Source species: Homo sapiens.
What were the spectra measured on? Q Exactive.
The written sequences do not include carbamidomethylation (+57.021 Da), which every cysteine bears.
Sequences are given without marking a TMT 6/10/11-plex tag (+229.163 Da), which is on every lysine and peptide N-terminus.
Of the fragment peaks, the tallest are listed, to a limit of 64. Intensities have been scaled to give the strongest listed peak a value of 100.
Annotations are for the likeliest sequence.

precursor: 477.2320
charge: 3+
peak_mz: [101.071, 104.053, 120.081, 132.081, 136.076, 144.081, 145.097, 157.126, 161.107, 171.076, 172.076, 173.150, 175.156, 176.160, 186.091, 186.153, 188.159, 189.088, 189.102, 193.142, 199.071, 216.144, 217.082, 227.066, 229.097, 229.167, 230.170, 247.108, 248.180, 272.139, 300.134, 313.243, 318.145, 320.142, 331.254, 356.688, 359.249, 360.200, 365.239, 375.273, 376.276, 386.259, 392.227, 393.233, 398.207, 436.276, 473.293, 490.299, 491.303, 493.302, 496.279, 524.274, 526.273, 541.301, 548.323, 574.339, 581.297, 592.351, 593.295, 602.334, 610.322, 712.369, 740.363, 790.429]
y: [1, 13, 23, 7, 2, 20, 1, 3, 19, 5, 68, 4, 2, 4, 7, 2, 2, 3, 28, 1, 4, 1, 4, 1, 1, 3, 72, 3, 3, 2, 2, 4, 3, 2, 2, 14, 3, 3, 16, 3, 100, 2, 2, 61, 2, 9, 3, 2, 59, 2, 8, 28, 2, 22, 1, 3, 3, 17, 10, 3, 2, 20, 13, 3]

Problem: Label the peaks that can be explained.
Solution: 376.28 = y1 +K; 491.30 = y2 +D; 592.35 = y3 +T; 393.23 = b1 +Y; 524.27 = b2 +M; 359.25 = y1-NH3; 473.29 = y2-H2O; 574.34 = y3-H2O; 593.30 = b3-H3PO4; 740.36 = b4-H3PO4; 365.24 = a1; 496.28 = a2; 189.09 = int. TD-CO; 199.07 = int. TD-H2O; 217.08 = int. TD; 104.05 = M immonium; 120.08 = F immonium; 136.08 = Y immonium; 230.17 = whole tag

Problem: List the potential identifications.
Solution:
- YMS(ph)FTDK 99%

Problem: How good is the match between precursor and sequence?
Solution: theoretical_mz=477.2328; error=-1.7 ppm.

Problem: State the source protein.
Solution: Serine/threonine-protein kinase PAK 1 (PAK1, Q13153), residues 142 to 148.